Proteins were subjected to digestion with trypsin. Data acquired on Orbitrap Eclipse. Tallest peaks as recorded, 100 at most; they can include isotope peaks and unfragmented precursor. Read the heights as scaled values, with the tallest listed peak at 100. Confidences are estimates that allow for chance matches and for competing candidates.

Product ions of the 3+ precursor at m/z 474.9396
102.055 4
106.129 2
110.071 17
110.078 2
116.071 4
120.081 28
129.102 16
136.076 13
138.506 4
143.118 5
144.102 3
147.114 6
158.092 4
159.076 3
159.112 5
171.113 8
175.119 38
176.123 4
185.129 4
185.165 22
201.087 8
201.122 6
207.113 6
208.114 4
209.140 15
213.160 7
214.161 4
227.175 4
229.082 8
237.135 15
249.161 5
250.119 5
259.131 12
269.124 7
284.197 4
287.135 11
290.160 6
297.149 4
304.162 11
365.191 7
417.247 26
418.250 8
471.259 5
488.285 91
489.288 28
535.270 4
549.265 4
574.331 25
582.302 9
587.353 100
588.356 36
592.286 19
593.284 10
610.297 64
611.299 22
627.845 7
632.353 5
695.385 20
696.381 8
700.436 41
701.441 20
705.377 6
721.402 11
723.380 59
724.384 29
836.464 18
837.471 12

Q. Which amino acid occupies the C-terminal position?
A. R (arginine).

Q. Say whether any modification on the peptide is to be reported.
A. No modification to report.

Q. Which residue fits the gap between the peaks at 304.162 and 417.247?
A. The spacing comes out at 113.085. That corresponds to leucine or isoleucine (L/I), residue mass 113.084.

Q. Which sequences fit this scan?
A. HVAGSTGIIVAIER, 99%

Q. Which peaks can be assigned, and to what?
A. y5 (587.35), y4 (488.29), b7 (610.30), b8 (723.38), y6 (700.44), y1 (175.12), y5 M+1 (588.36), b8 M+1 (724.38), y4 M+1 (489.29), y3 (417.25), int IV-CO (185.17), b7 M+1 (611.30), a8 (695.39), y6 M+1 (701.44), b7-H2O (592.29), b9 (836.46), imm(H) (110.07), b2 (237.14), a2 (209.14), b9 M+1 (837.47), y2-NH3 (287.14), y2 (304.16), a7 (582.30), y3 M+1 (418.25), int VA (171.11), int IV (213.16), b4 (365.19), b3-H2O (290.16), int VA-CO (143.12), y4-NH3 (471.26), int II (227.18), y1-NH3 (158.09), int GII (284.20), imm(E) (102.06), int AI (185.13), y1 M+1 (176.12), int TG (159.08)

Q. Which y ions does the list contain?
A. y1, y2, y3, y4, y5 and y6.

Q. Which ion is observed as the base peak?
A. The ion observed at m/z 587.353 is y5. It represents the last 5 residues (VAIER), charge 1+.

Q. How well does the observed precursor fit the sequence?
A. The theoretical value, m/z 474.9403, yields a relative error of -1.5 ppm.